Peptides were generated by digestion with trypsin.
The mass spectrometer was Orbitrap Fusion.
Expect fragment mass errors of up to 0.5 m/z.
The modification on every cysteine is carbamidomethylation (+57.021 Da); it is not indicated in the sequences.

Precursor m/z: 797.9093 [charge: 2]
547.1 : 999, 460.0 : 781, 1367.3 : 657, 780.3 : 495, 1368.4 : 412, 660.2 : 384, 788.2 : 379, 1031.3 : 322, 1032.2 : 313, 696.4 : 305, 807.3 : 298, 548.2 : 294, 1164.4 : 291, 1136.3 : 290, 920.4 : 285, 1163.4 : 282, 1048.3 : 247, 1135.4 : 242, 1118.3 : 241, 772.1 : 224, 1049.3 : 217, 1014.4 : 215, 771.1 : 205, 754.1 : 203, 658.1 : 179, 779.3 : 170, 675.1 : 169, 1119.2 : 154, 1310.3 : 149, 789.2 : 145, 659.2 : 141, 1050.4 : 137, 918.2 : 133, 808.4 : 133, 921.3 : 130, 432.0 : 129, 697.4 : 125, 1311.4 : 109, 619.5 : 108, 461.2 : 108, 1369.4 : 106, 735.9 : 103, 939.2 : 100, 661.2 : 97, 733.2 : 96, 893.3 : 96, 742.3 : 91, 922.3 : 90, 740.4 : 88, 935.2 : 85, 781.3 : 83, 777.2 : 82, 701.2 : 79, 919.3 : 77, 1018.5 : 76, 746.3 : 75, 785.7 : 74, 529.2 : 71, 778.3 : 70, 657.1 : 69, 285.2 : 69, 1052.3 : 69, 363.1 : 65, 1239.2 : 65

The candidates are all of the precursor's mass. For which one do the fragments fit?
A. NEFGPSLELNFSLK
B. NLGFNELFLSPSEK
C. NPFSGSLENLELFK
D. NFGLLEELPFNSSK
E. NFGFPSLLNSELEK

Chosen: B (NLGFNELFLSPSEK).

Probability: 99%
Marked peaks:
- 547.1: y5
- 460.0: y4
- 1367.3: y12
- 1368.4: y12 iso1
- 660.2: y6
- 788.2: b7
- 807.3: y7
- 548.2: y5 iso1
- 920.4: y8
- 1163.4: y10
- 1048.3: b9
- 1135.4: b10
- 1118.3: b10-NH3
- 658.1: b6-NH3
- 675.1: b6
- 1119.2: b10-NH3 iso1
- 789.2: b7 iso1
- 918.2: b8-NH3
- 808.4: y7 iso1
- 921.3: y8 iso1
- 432.0: b4
- 461.2: y4 iso1
- 661.2: y6 iso1
- 935.2: b8
- 919.3: b8-NH3 iso1
- 657.1: b6-H2O
- 285.2: b3
- 363.1: y3